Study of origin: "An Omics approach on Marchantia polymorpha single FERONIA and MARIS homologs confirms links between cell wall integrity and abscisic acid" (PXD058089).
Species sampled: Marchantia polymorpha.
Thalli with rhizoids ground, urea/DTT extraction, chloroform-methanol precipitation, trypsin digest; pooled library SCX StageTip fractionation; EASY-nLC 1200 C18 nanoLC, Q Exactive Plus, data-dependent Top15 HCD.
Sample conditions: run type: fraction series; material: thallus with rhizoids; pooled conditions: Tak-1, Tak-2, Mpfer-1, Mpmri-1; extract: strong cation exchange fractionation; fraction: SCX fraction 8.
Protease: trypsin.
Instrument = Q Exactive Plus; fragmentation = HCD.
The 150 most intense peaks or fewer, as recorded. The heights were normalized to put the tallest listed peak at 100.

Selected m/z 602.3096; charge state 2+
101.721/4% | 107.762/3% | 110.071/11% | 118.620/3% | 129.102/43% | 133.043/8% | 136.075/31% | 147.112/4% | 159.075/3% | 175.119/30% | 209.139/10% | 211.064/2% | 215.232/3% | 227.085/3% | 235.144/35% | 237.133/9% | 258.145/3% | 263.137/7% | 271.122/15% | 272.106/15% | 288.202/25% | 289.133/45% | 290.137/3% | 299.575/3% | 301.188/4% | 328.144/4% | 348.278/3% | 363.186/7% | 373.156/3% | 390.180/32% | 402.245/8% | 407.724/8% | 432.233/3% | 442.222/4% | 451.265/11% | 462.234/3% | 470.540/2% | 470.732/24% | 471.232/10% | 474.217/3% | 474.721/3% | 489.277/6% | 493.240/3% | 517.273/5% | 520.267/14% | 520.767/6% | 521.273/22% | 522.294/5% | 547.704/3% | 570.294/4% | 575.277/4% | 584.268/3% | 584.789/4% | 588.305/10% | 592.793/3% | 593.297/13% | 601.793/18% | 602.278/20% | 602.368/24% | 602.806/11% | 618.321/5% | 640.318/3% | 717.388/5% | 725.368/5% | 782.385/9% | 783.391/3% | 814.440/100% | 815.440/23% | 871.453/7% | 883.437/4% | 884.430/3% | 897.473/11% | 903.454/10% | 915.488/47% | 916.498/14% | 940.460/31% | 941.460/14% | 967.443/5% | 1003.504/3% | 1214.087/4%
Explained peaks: 175.12 is y1 +R | 288.20 is y2 +L | 489.28 is y4 +NS | 618.32 is y5 +E | 717.39 is y6 +V | 814.44 is y7 +P | 407.72 is y7^2 | 915.49 is y8 +T | 522.29 is y9^2 +K | 289.13 is b2 +C(cam)K | 390.18 is b3 +T | 897.47 is y8-18 | 271.12 is b2-18 | 272.11 is b2-17 | 373.16 is b3-17 | 133.04 is a1 | 290.14 is b2 iso1 | 815.44 is y7 iso1 | 916.50 is y8 iso1
Ranking:
1) C(cam)KTPVENSLR	99%
Precursor mass error: -2.6 ppm
Matched intensity: 43%
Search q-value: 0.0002
Protein: Uncharacterized protein (AXG93_1616s1000, A0A176WR98)
Location: 385-394
Taxon: Marchantia polymorpha
Measured neutral mass: 1202.605 Da
Stretches of unproven order: N7-S8